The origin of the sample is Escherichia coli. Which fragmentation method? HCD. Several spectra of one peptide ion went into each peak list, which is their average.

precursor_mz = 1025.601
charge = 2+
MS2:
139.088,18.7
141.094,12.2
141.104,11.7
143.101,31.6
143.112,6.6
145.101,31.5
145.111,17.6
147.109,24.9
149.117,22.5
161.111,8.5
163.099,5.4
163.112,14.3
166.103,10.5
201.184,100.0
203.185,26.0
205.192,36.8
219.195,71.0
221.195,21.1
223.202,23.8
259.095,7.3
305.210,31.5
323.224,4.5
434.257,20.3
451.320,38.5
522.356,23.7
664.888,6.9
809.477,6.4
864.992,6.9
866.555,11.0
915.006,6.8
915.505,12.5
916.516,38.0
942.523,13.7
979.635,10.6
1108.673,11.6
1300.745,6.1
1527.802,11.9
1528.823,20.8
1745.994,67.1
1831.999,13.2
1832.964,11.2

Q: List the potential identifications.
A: (itraq8)-EK(itraq8)LEGYAEAK(itraq8)
Assignment confidence: almost certain

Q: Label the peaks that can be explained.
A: 305.210 intact tag | 434.257 b1 | 451.320 y1 | 522.356 y2 | 664.888 b6^2+ | 866.555 b2 | 942.523 y6 | 979.635 b3 | 1108.673 b4 | 1528.823 b8

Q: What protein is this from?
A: Valine--tRNA ligase (valS, P07118), residues 929 to 938.